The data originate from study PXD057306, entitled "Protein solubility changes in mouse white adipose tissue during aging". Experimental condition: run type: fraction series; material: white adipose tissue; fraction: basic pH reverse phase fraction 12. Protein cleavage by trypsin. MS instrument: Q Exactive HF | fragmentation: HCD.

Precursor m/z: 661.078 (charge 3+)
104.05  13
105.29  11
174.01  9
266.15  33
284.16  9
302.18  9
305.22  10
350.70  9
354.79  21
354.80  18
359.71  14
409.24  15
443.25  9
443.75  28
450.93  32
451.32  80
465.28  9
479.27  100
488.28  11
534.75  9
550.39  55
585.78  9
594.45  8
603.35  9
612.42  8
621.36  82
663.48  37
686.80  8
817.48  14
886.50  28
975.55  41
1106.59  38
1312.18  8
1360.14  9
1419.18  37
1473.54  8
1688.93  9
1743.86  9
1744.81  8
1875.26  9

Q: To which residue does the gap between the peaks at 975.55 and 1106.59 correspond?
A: The two peaks differ by 131.04; this matches methionine (M), residue mass 131.04.

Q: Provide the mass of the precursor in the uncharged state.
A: Using (m/z − 1.00728) × 3, the mass is 1980.212 Da.

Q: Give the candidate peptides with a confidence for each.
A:
1. [+304.2071]-QTSPVSAMLVLVK[+304.2071] | 99%

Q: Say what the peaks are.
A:
imm(M)	104.05
internal SPV-H2O	266.15
internal SPV	284.16
intact tag	305.22
y1+	451.32
y2+	550.39
b3-H2O+	603.35
b3+	621.36
y3+	663.48
b5+	817.48
b6-H2O+	886.50
b7+	975.55
b8+	1106.59